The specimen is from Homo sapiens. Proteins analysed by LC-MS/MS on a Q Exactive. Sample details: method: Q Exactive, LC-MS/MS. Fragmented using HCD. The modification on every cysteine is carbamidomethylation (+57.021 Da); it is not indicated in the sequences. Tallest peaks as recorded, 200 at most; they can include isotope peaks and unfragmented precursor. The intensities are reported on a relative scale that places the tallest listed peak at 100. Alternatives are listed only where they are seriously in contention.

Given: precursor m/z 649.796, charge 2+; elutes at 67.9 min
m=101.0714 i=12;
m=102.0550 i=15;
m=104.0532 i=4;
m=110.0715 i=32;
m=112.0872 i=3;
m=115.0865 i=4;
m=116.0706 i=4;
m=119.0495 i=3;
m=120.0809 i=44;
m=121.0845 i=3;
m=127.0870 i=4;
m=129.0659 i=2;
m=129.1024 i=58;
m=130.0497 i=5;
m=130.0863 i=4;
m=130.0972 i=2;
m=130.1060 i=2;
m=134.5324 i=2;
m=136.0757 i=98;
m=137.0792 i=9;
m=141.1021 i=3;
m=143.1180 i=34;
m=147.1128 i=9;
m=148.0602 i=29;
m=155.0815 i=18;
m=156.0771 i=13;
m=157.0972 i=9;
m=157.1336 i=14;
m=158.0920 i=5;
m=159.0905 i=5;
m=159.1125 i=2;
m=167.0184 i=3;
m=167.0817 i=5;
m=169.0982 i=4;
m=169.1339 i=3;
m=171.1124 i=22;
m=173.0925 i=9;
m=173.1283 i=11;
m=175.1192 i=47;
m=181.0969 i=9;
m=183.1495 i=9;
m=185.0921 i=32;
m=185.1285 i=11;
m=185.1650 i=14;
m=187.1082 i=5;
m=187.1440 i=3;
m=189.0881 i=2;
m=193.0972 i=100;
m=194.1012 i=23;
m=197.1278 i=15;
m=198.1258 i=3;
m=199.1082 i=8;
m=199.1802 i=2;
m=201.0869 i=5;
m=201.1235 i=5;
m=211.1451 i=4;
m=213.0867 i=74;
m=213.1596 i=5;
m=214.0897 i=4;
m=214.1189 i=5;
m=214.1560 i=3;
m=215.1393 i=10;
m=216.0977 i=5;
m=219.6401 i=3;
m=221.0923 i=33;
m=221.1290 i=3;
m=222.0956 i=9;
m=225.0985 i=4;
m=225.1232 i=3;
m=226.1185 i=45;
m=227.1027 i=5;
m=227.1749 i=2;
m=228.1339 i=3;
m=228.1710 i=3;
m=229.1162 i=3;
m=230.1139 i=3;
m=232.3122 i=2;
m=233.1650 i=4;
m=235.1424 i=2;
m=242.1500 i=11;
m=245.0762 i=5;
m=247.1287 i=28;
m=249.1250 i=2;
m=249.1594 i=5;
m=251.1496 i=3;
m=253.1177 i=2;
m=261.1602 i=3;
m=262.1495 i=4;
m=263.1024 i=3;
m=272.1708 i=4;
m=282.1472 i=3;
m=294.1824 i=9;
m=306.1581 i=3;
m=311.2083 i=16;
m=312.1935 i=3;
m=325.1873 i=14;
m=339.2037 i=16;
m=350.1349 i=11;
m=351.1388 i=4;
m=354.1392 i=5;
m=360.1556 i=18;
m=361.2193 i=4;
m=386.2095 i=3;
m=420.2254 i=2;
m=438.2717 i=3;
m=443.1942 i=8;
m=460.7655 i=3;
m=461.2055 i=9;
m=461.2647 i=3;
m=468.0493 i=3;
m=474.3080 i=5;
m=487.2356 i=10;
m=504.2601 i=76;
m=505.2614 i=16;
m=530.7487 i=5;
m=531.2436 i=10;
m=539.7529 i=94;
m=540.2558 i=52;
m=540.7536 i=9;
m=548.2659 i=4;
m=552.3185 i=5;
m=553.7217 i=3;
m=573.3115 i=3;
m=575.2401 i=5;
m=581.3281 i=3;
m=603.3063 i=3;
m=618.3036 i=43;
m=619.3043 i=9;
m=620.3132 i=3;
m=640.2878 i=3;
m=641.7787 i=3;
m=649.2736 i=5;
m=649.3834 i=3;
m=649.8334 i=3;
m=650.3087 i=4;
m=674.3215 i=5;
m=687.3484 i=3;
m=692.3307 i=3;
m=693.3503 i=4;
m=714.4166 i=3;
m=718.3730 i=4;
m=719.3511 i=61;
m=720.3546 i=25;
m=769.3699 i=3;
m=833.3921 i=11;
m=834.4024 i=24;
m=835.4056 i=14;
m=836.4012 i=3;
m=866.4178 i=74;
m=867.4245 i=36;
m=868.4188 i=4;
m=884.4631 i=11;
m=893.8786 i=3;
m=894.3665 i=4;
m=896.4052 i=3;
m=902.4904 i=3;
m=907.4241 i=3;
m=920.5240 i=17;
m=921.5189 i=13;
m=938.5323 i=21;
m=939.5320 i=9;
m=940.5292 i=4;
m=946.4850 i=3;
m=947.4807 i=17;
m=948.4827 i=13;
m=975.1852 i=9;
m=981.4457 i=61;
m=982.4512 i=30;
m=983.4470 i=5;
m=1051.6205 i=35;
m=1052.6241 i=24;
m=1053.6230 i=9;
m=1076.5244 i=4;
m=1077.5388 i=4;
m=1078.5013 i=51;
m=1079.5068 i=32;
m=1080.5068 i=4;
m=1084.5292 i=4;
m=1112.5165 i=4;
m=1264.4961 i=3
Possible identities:
- GYPDFTNPTMR [secure]
PTMs: none | Calculated monoisotopic mass: 1297.5761 Da | Matched intensity: 55% | Cleavages seen: 8 of 10 | Source protein: Neutral alpha-glucosidase AB (GANAB, Q14697) | Protein positions: 508-518 | Protein's organism: Homo sapiens
Ion assignments: 175.12 y1, 306.16 y2, 504.26 y4, 618.30 y5, 719.35 y6, 866.42 y7, 981.45 y8, 1078.50 y9, 539.75 y9^2, 221.09 b2, 158.09 y1-NH3, 487.24 y4-NH3, 530.75 y9-H2O^2, 531.24 y9-NH3^2, 193.10 a2, 171.11 int PT-CO, 181.10 int PT-H2O, 185.09 int PD-CO, 199.11 int PT, 213.09 int PD, 216.10 int TN, 221.13 int FT-CO, 249.13 int FT, 263.10 int DF, 360.16 int PDF, 461.21 int PDFT, 104.05 imm(M), 112.09 imm(R-NH3), 120.08 imm(F), 136.08 imm(Y), 121.08 imm(F) 13C, 137.08 imm(Y) 13C, 194.10 a2 13C, 214.09 int PD 13C, 222.10 b2 13C, 505.26 y4 13C, 540.26 y9^2 13C, 540.75 y9^2 13C2, 619.30 y5 13C, 620.31 y5 13C2, 720.35 y6 13C, 867.42 y7 13C, 982.45 y8 13C, 983.45 y8 13C2, 1079.51 y9 13C, 1080.51 y9 13C2